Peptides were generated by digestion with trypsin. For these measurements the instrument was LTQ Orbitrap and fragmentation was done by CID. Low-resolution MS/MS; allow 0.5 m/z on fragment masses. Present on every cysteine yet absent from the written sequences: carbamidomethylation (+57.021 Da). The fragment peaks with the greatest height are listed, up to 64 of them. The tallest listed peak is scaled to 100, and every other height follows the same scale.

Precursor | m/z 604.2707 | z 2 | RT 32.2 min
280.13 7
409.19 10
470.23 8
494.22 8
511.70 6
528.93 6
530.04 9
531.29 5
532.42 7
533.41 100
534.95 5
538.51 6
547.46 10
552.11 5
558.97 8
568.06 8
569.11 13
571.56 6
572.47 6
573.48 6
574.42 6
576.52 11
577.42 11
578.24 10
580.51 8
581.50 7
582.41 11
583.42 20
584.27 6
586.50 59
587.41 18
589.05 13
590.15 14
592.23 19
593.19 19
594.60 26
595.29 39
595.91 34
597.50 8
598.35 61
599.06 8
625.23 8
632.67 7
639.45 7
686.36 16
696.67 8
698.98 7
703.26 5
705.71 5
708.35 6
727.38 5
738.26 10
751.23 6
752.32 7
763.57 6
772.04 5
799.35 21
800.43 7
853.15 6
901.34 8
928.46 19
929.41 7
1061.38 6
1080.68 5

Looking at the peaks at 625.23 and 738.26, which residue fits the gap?
The spacing comes out at 113.03. That corresponds to leucine or isoleucine (L/I), residue mass 113.08.

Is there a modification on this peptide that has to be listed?
No, none to report.

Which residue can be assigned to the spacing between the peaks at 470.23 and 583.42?
A residue mass of 113.08, that of leucine or isoleucine (L/I), matches the observed gap of 113.19.

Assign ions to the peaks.
ion	m/z
y3+ +YCK	470.23
y4+ +I	583.42
y6+ +SE	799.35
y7+ +E	928.46
y8++ +H	533.41
b3+ +AAH	280.13
b4+ +E	409.19
b6+ +SE	625.23
b7+ +I	738.26
b8+ +Y	901.34
b9+ +C	1061.38
precursor-H2O++	595.29
y4+ iso1	584.27
y6+ iso1	800.43
y7+ iso1	929.41

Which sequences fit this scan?
1. AAHESEIYCK | high

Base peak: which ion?
m/z 533.41 is assigned as y8++, that is, the last 8 residues (HESEIYCK), charge 2+.

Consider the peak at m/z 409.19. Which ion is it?
What appears at m/z 409.19 is b4+, namely the first 4 residues (AAHE), charge 1+.

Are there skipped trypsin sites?
Count: 0.